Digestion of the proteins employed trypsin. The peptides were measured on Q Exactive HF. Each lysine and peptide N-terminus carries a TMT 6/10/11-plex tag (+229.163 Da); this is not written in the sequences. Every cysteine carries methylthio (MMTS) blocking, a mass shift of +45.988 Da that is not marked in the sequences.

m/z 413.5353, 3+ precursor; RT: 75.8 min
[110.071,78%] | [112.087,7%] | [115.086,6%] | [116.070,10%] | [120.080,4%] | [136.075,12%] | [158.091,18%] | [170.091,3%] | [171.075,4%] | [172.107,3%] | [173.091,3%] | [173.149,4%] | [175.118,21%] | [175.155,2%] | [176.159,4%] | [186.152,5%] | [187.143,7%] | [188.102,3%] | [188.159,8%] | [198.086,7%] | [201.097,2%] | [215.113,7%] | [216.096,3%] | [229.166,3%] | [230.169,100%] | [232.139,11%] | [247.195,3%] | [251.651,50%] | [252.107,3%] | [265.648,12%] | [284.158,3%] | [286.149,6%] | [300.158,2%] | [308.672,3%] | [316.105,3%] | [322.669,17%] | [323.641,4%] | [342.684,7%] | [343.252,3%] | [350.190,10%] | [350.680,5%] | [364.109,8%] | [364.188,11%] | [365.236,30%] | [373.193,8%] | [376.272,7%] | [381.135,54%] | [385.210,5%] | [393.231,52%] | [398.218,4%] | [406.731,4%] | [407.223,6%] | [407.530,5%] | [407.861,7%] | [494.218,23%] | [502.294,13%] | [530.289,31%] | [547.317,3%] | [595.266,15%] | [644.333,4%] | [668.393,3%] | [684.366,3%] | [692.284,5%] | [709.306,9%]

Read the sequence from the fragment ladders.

Precursor neutral mass is 1237.584 Da (m/z 413.5353, charge state 3+).

The y-ion series, read from the C-terminus, with a start of 19.018 (water plus a proton):
y1 175.118: +156.100 = R
y2 232.139: +57.021 = G
y3 381.135: +148.996 = C(+45.99)
y4 494.218: +113.083 = L/I
y5 595.266: +101.048 = T
y6 709.306: +114.040 = N
Whole peptide (MH+) minus the last y ion: 529.29 = a gap, perhaps H + Y, or N + W, after taking off the terminal +229.16

Take a proton (1.007) as the start and read the b series from the N-terminus:
b1 393.231: +392.224 = Y with the terminal +229.16
b2 530.289: +137.058 = H
b3 644.333: +114.044 = N

The matched peptide is YHNTICGR, calculated mass 1237.590 Da. The mass differences alone cannot distinguish L from I.

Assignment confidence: 99%
Fragment annotation: immonium H (110.071); immonium R-NH3 (112.087); immonium Y (136.075); y1-NH3 (158.091); y1 (175.118); internal NT-CO (188.102); internal NT-H2O (198.086); y2-NH3 (215.113); internal NT (216.096); cleaved tag (230.169); y2 (232.139); internal HN (252.107); b2++ (265.648); b3++ (322.669); y3-NH3 (364.109); b4-H2O++ (364.188); a1 (365.236); b4++ (373.193); y3 (381.135); b1 (393.231); parent-H2O+++ (407.530); parent-NH3+++ (407.861); y4 (494.218); a2 (502.294); b2 (530.289); y5 (595.266); b3 (644.333); y6-NH3 (692.284); y6 (709.306)